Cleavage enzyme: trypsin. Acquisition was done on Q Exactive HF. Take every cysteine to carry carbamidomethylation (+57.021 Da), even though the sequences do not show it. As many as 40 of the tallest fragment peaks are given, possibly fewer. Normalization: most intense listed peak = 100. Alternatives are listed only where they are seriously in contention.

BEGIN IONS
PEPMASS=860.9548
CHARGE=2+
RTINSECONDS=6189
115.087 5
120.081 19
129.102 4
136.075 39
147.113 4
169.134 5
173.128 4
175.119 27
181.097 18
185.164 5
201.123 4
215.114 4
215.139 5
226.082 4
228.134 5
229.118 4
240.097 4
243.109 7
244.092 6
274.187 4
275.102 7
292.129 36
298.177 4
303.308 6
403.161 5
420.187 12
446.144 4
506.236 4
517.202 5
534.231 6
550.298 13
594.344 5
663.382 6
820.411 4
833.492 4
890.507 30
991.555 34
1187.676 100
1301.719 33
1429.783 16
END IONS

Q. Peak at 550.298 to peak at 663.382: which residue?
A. The residue mass of leucine or isoleucine (L/I) is 113.084, which matches the gap of 113.084.

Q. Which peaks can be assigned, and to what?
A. 120.081 imm F, 136.075 imm Y, 173.128 internal VT-CO, 175.119 y_1, 201.123 internal VT, 215.114 internal QN-CO, 228.134 internal GGL, 229.118 internal ID, 243.109 internal QN, 275.102 b_2-NH3, 292.129 b_2, 298.177 internal PVT, 403.161 b_3-NH3, 420.187 b_3, 506.236 a_4, 517.202 b_4-NH3, 534.231 b_4, 550.298 y_4, 594.344 y_11++, 663.382 y_5, 833.492 y_7, 890.507 y_8, 991.555 y_9, 1187.676 y_11, 1301.719 y_12, 1429.783 y_13

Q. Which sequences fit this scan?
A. YQQNPVTGGLIFIDR
How sure: 0.99

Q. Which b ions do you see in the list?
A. b2, b3 and b4.

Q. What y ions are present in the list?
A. y1, y4, y5, y7, y8, y9, y11, y12 and y13.

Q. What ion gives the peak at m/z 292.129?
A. m/z 292.129, ion b_2, the first 2 residues (YQ), charge 1+.